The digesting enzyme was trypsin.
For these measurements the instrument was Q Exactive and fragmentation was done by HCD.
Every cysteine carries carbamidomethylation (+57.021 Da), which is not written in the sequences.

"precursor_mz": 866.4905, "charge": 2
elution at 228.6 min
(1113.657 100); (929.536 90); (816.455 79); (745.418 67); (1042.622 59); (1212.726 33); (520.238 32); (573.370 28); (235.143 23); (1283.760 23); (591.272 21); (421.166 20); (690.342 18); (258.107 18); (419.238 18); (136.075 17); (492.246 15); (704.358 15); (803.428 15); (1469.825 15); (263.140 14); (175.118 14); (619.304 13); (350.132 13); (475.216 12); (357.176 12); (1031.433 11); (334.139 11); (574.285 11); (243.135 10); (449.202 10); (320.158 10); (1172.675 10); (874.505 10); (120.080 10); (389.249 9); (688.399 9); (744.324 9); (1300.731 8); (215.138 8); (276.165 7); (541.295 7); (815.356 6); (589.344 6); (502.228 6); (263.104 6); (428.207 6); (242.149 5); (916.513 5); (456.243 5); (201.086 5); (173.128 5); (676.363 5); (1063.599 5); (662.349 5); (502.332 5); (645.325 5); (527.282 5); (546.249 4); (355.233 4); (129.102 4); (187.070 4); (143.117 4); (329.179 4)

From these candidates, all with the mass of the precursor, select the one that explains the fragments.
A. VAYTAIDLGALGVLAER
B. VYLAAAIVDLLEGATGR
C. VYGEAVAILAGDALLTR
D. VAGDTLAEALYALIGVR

Choice C, VYGEAVAILAGDALLTR.

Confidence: 90%
Assignments: Y immonium (136.075), y1+ (175.118), int(GE) (187.070), int(EA) (201.086), int(LT) (215.138), a2+ (235.143), int(AVA) (242.149), int(GEA) (258.107), b2+ (263.140), y2+ (276.165), b3+ (320.158), int(YGE) (350.132), int(AVAI) (355.233), int(GEAV) (357.176), y3+ (389.249), b4+ (449.202), a5+ (492.246), b5-H2O+ (502.228), y4+ (502.332), b5+ (520.238), y5+ (573.370), b6+ (619.304), a7+ (662.349), y6+ (688.399), b7+ (690.342), y7+ (745.418), b8+ (803.428), y8+ (816.455), b9+ (916.513), y9+ (929.536), y10+ (1042.622), y11+ (1113.657), y12+ (1212.726), y13+ (1283.760), y15+ (1469.825)
Likely also present: FDAVQQGLTALGIPFR [z=2] - b2+ (263.104), b3+ (334.139), y3+ (419.238), y5+ (589.344), y8+ (874.505), y11+ (1172.675), y12+ (1300.731)